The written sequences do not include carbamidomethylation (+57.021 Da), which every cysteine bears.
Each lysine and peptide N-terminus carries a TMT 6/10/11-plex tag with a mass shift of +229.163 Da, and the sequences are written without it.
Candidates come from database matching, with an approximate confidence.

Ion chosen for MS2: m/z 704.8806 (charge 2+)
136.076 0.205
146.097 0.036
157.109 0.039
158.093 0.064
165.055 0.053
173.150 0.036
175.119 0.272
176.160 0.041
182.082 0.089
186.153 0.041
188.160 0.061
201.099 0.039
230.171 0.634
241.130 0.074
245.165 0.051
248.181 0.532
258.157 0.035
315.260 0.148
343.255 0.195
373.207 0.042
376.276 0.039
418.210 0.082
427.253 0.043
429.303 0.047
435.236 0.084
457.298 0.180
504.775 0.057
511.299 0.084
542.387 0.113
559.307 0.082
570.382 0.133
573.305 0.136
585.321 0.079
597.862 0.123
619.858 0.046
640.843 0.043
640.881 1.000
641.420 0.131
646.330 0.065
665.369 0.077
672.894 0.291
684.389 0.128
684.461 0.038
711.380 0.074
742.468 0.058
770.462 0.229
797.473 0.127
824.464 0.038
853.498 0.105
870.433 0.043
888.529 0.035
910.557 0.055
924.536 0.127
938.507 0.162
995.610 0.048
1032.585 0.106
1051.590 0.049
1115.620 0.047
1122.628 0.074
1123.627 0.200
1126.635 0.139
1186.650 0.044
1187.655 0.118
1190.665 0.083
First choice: INIAEM(ox)AVM(ox)R, 99%
Molecular formula: C56[13C]4H106N15[15N]O18S2; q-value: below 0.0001; Source protein: Contactin-associated protein 1 (Cntnap1, O54991); Protein's organism: Mus musculus; Observed mass: 1407.747 Da
Peak identities:
y1-H2O	157.109
y1-NH3	158.093
y1	175.119
cleaved tag	230.171
y2-CH4SO	258.157
a1	315.260
b1	343.255
a2	429.303
b2	457.298
a3	542.387
b3	570.382
b4	641.420
a5	742.468
b5	770.462
b6-CH4SO	853.498
b7-CH4SO	924.536

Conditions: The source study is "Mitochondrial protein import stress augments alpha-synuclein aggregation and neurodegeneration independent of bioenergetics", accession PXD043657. The sample comes from Mus musculus. Recorded for this sample: material: spinal cord, Triton X-100 insoluble fraction; extract: 0.5% Triton X-100 insoluble fraction. Cleavage enzyme: trypsin. MS/MS acquired on Orbitrap Fusion Lumos.